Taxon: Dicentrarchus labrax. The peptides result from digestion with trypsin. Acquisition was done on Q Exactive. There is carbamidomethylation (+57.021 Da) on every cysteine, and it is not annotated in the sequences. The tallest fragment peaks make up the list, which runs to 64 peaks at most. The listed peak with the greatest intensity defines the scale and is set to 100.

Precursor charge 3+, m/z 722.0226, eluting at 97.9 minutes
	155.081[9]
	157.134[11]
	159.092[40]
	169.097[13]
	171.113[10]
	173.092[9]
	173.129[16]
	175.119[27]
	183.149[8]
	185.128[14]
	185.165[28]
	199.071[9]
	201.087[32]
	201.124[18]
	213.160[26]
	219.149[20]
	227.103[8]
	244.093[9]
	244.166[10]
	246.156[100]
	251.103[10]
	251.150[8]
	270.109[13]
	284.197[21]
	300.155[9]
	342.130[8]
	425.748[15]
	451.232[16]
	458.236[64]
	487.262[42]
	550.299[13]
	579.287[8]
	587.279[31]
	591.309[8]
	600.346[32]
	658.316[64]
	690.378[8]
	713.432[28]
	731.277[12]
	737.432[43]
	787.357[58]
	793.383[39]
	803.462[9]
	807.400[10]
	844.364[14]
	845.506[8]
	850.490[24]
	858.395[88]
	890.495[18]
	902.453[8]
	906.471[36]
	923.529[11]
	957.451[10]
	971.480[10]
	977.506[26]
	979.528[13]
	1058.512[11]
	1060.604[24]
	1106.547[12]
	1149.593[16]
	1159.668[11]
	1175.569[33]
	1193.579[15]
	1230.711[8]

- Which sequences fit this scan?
  1) VDVHVGGELAESLAEAEPDAR, probability 99%

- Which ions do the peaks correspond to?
  157.134 = internal LA-CO, 173.092 = internal AE-CO, 173.129 = internal SL-CO, 175.119 = y1, 185.128 = internal LA, 201.087 = internal AE, 201.124 = internal SL, 227.103 = internal EP, 244.093 = internal GGE, 246.156 = y2, 300.155 = internal GEL, 342.130 = internal EPD, 451.232 = b4, 458.236 = y4, 550.299 = b5, 587.279 = y5, 658.316 = y6, 787.357 = y7, 793.383 = b8, 858.395 = y8, 906.471 = b9, 971.480 = y9, 977.506 = b10, 1058.512 = y10, 1106.547 = b11, 1175.569 = b12-H2O, 1193.579 = b12

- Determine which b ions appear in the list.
  b4, b5, b8, b9, b10, b11 and b12.

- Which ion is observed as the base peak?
  The signal at m/z 246.156 corresponds to y2, namely the last 2 residues (AR), charge 1+.